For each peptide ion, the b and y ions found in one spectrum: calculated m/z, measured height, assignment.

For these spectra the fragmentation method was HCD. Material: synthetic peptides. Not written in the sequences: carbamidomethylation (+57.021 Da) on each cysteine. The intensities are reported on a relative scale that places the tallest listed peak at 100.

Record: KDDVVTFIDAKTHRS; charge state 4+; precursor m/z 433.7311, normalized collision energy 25
1. 927.501,2 = y8
2. 814.417,4 = y7
3. 805.409,4 = b7
4. 699.390,2 = y6
5. 658.341,6 = b6
6. 637.846,3 = y11^2+
7. 628.353,2 = y5
8. 588.312,100 = y10^2+
9. 557.293,24 = b5
10. 537.788,60 = y9^2+
11. 500.258,6 = y4
12. 464.254,51 = y8^2+
13. 458.225,53 = b4
14. 425.567,1 = y11^3+
15. 407.712,28 = y7^2+
16. 399.210,3 = y3
17. 392.544,13 = y10^3+
18. 359.156,3 = b3
19. 358.861,7 = y9^3+
20. 350.198,13 = y6^2+
21. 329.674,4 = b6^2+
22. 314.680,1 = y5^2+
23. 309.838,3 = y8^3+
24. 279.150,2 = b5^2+
25. 244.129,6 = b2

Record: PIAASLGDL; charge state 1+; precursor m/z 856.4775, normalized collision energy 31
1. 725.383,29 = b8
2. 646.341,8 = y7
3. 610.356,6 = b7
4. 575.304,8 = y6
5. 553.334,13 = b6
6. 504.266,17 = y5
7. 440.250,56 = b5
8. 417.234,11 = y4
9. 353.218,66 = b4
10. 304.150,8 = y3
11. 282.181,100 = b3
12. 247.129,5 = y2
13. 211.144,46 = b2
14. 132.102,4 = y1

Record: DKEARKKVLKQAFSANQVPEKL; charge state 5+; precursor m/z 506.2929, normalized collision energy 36
1. 908.015,13 = b16^2+
2. 900.523,1 = y16^2+
3. 856.500,1 = b7
4. 850.994,21 = b15^2+
5. 815.475,7 = b14^2+
6. 771.959,9 = b13^2+
7. 728.405,2 = b6
8. 698.425,7 = b12^2+
9. 662.907,2 = b11^2+
10. 648.366,7 = b17^3+
11. 605.679,31 = b16^3+
12. 600.684,4 = y16^3+
13. 598.877,3 = b10^2+
14. 585.361,5 = y5
15. 567.665,19 = b15^3+
16. 543.986,12 = b14^3+
17. 534.830,3 = b9^2+
18. 514.975,7 = b13^3+
19. 486.292,100 = y4
20. 478.288,3 = b8^2+
21. 465.953,2 = b12^3+
22. 442.273,2 = b11^3+
23. 428.754,3 = b7^2+
24. 389.239,8 = y3
25. 373.172,1 = b3
26. 260.197,44 = y2
27. 244.129,3 = b2
28. 243.650,15 = y4^2+
29. 132.102,3 = y1

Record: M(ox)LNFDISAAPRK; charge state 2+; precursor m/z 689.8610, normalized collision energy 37
1. 1231.679,9 = y11
2. 1118.595,68 = y10
3. 1004.552,56 = y9
4. 857.484,68 = y8
5. 742.457,90 = y7
6. 637.265,7 = b5
7. 629.373,100 = y6
8. 559.801,2 = y10^2+
9. 542.341,29 = y5
10. 522.238,7 = b4
11. 502.780,1 = y9^2+
12. 471.304,26 = y4
13. 429.246,1 = y8^2+
14. 400.267,33 = y3
15. 375.170,35 = b3
16. 371.732,2 = y7^2+
17. 303.214,2 = y2
18. 261.127,77 = b2
19. 147.113,5 = y1

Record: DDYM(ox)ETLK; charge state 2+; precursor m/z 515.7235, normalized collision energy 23
1. 915.413,4 = y7
2. 884.334,3 = b7
3. 800.386,98 = y6
4. 771.250,5 = b6
5. 670.202,4 = b5
6. 637.323,70 = y5
7. 541.160,12 = b4
8. 490.287,42 = y4
9. 458.210,18 = y7^2+
10. 400.697,100 = y6^2+
11. 394.124,18 = b3
12. 361.245,18 = y3
13. 260.197,17 = y2
14. 231.061,73 = b2
15. 147.113,37 = y1